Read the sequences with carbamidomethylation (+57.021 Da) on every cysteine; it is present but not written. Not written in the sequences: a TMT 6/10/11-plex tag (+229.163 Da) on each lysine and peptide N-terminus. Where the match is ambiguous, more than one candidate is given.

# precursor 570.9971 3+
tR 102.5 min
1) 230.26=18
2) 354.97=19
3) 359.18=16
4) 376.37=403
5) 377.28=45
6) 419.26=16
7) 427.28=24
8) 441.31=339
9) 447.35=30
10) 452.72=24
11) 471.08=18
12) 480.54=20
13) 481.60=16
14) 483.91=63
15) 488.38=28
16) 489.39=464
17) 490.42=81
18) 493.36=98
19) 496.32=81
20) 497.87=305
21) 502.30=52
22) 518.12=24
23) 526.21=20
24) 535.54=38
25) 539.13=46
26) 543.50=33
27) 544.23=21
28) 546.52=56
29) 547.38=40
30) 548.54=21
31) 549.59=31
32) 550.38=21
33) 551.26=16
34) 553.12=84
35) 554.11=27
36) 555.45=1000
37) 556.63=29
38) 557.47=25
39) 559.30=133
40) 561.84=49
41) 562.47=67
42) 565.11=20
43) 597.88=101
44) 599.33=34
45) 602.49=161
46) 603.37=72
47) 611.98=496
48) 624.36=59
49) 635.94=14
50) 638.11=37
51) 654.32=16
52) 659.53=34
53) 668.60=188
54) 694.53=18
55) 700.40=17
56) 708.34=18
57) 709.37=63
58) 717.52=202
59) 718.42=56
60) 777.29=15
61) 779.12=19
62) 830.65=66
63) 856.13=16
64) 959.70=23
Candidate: EHQQELDILK
Match confidence: 99%
Formula: C70[13C]8H129N17[15N]2O23 | Calculated mass: 1709.9718 Da | Bonds covered: 8 of 9 | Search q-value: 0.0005 | From protein: Golgin subfamily A member 4 (Golga4, Q91VW5) | Residues: 1970-1979 | Taxon: Mus musculus | Precursor neutral mass: 1709.969 Da | Residues whose order the peaks leave open: E1-H2
Fragment assignments: y1 at 376.37, y1 M+1 at 377.28, b5^2 at 441.31, y2 at 489.39, y2 M+1 at 490.42, b2 at 496.32, b6^2 at 497.87, b7^2 at 555.45, y3 at 602.49, y3 M+1 at 603.37, b8^2 at 611.98, b3 at 624.36, b9^2 at 668.60, y4 at 717.52, y4 M+1 at 718.42, y5 at 830.65, y6 at 959.70

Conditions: This one is from Mus musculus. Digestion protease: trypsin. The fragmentation method was CID, and the measurements were made on Orbitrap Fusion Lumos. The fragment scans are low resolution (about ±0.5 m/z).